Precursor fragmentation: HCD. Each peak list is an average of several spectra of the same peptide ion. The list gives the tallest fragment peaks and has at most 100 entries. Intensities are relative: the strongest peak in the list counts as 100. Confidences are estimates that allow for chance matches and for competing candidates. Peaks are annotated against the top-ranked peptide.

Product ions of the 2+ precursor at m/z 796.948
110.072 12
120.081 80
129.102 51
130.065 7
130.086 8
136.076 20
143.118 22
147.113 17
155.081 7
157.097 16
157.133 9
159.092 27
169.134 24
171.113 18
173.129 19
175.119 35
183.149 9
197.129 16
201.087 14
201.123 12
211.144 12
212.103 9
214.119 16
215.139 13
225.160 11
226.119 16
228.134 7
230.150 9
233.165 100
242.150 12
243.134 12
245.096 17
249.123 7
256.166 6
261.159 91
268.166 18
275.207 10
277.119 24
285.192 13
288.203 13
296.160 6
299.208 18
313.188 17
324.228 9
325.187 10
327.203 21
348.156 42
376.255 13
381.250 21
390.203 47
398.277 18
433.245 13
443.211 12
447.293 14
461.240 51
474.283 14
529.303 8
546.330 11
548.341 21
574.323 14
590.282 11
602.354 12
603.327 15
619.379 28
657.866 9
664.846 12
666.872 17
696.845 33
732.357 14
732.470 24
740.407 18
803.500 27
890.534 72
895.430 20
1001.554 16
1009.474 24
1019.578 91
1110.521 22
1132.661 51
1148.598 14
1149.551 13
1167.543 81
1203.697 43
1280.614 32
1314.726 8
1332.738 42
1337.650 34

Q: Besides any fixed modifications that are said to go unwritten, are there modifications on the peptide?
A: No, none.

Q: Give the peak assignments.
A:
147.113: y1 +K
275.207: y2 +K
376.255: y3 +T
447.293: y4 +A
548.341: y5 +T
619.379: y6 +A
803.500: y8 +AL
890.534: y9 +S
1019.578: y10 +E
1132.661: y11 +L
1203.697: y12 +A
602.354: y12(2+)
1332.738: y13 +E
666.872: y13(2+)
740.407: y14(2+) +F
261.159: b2 +IF
390.203: b3 +E
461.240: b4 +A
574.323: b5 +L
129.102: y1-H2O
130.086: y1-NH3
1314.726: y13-H2O
657.866: y13-H2O(2+)
233.165: a2
433.245: a4
546.330: a5
201.087: internal EA
215.139: internal LE-CO
230.150: internal TK
243.134: internal LE
249.123: internal FE-CO
256.166: internal ALA
277.119: internal FE
348.156: internal FEA
443.211: internal EALE
120.081: imm F

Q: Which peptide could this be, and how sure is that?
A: IFEALESALATATKK (near certain)

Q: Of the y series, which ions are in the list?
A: y1, y2, y3, y4, y5, y6, y8, y9, y10, y11, y12, y13 and y14.

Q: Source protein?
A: Transcription termination/antitermination protein NusA (nusA, P0AFF6), residues 23 to 37.

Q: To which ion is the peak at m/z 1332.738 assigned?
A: The ion y13 accounts for m/z 1332.738: the last 13 residues (EALESALATATKK), charge 1+.

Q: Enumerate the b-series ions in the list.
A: b2, b3, b4 and b5.